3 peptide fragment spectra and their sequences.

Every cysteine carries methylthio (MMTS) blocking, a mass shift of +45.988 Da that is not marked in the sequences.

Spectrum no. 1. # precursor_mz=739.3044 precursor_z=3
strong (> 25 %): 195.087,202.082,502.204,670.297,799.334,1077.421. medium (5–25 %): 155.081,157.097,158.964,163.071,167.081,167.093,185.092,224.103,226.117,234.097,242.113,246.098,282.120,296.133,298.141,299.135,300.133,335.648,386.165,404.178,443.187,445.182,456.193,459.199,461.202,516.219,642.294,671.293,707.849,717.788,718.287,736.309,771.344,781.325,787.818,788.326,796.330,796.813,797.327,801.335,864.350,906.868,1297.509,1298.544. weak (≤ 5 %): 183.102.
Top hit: HGSYGPAEYDYGHTGYGPSGGS
How sure: very high, 99%
Monoisotopic mass: 2214.8879 Da
Intensity explained: 81%
Backbone bonds with an ion: 14 of 21
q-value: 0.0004
From protein: Filaggrin-2 (FLG2, Q5D862)
Fragment assignments: 502.204 = b5, 195.087 = b2, 202.082 = y3-H2O, 799.334 = b8, 670.297 = b7, 1077.421 = b10, 282.120 = b3, 404.178 = y5, 461.202 = y6, 1297.509 = b12, 163.071 = y2, 167.093 = a2, 906.868 = b17++, 718.287 = b13++ 13C, 300.133 = b6++, 445.182 = b4, 771.344 = a8, 443.187 = y6-H2O, 781.325 = b8-H2O, 242.113 = int GPS, 717.788 = b13++, 787.818 = b15-H2O++, 642.294 = a7, 224.103 = int GPS-H2O, 155.081 = int GP, 796.813 = b15++, 386.165 = y5-H2O, 299.135 = int GPSG, 459.199 = int YGHT, 298.141 = int PAE, 185.092 = int PS, 167.081 = int PS-H2O, 226.117 = int GPA, 296.133 = int GHT, 335.648 = b7++, 157.097 = int PS-CO

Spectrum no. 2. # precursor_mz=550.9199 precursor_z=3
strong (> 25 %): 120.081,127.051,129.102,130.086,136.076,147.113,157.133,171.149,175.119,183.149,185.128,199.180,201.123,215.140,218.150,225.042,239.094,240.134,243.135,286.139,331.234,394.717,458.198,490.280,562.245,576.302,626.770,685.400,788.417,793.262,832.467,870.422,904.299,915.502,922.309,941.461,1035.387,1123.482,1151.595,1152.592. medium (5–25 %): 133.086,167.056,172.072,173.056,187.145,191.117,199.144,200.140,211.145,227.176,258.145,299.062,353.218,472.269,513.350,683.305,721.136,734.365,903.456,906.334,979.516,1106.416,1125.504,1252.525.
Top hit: GDLLECADDRADLAK
How sure: very high, 99%
Monoisotopic mass: 1649.7389 Da
Intensity explained: 33%
Backbone bonds with an ion: 9 of 14
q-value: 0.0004
Fragment assignments: 147.113 = y1, 129.102 = y1-H2O, 130.086 = y1-NH3, 218.150 = y2, 331.234 = y3, 286.139 = b3, 626.770 = y11++, 788.417 = y7, 201.123 = y2-NH3, 1123.482 = y10, 394.717 = y7++, 458.198 = int ADDR, 562.245 = y10++, 173.056 = b2, 258.145 = a3, 683.305 = y12++, 903.456 = y8, 1252.525 = y11, 200.140 = y2-H2O

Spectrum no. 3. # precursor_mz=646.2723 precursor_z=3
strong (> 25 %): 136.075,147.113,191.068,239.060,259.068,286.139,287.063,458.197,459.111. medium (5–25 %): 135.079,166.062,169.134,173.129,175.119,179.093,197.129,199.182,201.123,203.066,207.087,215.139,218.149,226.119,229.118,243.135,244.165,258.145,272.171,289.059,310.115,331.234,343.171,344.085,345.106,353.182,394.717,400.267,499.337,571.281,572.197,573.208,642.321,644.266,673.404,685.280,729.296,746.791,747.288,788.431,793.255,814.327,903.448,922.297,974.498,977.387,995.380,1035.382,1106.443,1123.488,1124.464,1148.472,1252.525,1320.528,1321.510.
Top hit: CHGDLLECADDRADLAK
How sure: very high, 99%
Monoisotopic mass: 1935.7947 Da
Intensity explained: 53%
Backbone bonds with an ion: 13 of 16
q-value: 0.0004
Fragment assignments: 287.063 = b2, 147.113 = y1, 458.197 = int ADDR, 286.139 = int GDL, 459.111 = b4, 259.068 = a2, 218.149 = y2, 572.197 = b5, 1123.488 = y10, 685.280 = b6, 331.234 = y3, 788.431 = y7, 201.123 = y2-NH3, 1252.525 = y11, 343.171 = int DRA, 394.717 = y7++, 974.498 = y9, 310.115 = int HGD, 344.085 = b3, 215.139 = int LE-CO, 243.135 = int LE, 814.327 = b7, 673.404 = y6, 903.448 = y8, 229.118 = int DL

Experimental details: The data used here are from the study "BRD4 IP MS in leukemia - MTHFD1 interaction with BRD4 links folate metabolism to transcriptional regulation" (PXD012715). Derived from Homo sapiens. Digested with trypsin. Acquired on Q Exactive with HCD.